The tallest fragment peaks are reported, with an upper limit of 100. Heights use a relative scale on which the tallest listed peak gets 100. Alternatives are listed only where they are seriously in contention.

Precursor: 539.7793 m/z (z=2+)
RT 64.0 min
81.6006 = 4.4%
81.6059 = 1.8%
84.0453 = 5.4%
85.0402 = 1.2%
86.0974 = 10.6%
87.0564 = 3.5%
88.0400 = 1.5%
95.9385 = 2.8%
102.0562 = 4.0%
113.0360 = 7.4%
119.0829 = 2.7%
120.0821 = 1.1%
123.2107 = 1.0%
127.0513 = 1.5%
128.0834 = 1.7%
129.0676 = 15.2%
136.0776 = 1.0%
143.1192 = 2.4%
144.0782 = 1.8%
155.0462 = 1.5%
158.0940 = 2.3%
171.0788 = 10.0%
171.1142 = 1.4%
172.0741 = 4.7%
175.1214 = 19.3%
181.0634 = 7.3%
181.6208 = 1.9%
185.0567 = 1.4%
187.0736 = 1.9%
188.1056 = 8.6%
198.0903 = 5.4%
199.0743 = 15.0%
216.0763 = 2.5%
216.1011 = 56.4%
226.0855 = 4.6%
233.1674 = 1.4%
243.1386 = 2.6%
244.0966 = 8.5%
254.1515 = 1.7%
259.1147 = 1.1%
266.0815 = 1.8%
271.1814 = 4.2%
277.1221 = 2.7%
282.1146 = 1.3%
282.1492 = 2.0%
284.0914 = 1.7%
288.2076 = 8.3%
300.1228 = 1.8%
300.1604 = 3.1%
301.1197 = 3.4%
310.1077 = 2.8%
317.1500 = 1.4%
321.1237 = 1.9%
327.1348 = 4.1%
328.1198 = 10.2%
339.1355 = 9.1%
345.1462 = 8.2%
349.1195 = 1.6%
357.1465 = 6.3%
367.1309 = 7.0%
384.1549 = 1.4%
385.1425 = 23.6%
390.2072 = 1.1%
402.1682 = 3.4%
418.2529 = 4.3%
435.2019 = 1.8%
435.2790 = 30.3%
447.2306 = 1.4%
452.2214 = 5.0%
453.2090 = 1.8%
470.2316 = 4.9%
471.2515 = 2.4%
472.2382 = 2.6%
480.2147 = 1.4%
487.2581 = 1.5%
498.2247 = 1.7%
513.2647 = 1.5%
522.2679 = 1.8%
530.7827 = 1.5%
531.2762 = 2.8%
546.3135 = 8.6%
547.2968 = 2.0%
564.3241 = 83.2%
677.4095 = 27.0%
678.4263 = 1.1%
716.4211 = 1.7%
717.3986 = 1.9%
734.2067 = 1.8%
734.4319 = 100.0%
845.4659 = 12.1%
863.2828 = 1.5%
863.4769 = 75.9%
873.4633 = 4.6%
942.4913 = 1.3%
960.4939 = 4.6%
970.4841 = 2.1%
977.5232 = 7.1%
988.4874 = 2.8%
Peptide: TNEGIEFLR
Assignment confidence: 99%
Theoretical neutral mass: 1077.5455 Da | Precursor mass error: -1.3 ppm | Bond coverage: 8 of 8 | Neutral mass: 1077.544 Da | Termini: one end was not made by the enzyme
Fragment assignments:
84.05  immonium E-H2O
86.10  immonium L/I
87.06  immonium N
102.06  immonium E
120.08  immonium F
143.12  GI-CO internal
158.09  y1-NH3+
171.11  GI internal
175.12  y1+
187.07  EG internal
188.11  a2+
198.09  b2-H2O+
199.07  b2-NH3+
216.10  b2+
226.09  NE-H2O internal
243.14  IE internal
244.10  NE internal
271.18  y2-NH3+
277.12  EF internal
282.15  EGI-H2O internal
288.21  y2+
300.16  EGI internal
301.12  NEG internal
317.15  a3+
327.13  b3-H2O+
328.12  b3-NH3+
345.15  b3+
384.15  b4-H2O+
385.14  b4-NH3+
390.21  IEF internal
402.17  b4+
418.25  y3-NH3+
435.28  y3+
447.23  GIEF internal
498.22  b5-NH3+
530.78  prec-H2O++
531.28  prec-NH3++
546.31  y4-H2O+
547.30  y4-NH3+
564.32  y4+
677.41  y5+
716.42  y6-H2O+
717.40  y6-NH3+
734.43  y6+
845.47  y7-H2O+
863.48  y7+
960.49  y8-NH3+
977.52  y8+

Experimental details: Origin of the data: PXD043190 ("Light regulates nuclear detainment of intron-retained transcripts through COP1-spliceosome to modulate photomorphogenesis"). Derived from Arabidopsis thaliana. Sample conditions: genotype: DCS1 overexpression (YFP tag); treatment: immunoprecipitation bait DCS1 (YFP tag). The proteins had been digested by trypsin. Spectra from Orbitrap Fusion, fragmentation method HCD.